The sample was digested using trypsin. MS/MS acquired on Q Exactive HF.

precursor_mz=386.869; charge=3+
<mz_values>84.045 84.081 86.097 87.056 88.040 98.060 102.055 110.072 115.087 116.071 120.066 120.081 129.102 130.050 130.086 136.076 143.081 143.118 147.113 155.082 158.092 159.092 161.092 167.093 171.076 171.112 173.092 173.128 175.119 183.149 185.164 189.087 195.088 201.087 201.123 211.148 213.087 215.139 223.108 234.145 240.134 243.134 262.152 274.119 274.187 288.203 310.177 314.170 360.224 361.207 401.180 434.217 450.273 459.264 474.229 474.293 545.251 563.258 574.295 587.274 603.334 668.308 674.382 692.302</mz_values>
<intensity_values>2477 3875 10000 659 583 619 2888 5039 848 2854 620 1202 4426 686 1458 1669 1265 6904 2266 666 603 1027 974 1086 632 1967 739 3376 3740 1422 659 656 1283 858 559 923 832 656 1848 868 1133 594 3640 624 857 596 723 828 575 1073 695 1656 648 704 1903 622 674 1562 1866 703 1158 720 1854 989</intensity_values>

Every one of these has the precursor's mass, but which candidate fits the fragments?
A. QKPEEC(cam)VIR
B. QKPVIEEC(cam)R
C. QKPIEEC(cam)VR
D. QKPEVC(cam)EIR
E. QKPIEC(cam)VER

Pick C, QKPIEEC(cam)VR.

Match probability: 0.99
Peak labels: imm(E-H2O) at 84.045; imm(K-NH3) at 84.081; imm(L/I) at 86.097; imm(E) at 102.055; b2-H2O++ at 120.081; y1-NH3+ at 158.092; y1+ at 175.119; b2-NH3+ at 240.134; y2+ at 274.187; y3+ at 434.217; b4-NH3+ at 450.273; y4-H2O+ at 545.251; y4+ at 563.258; y5+ at 692.302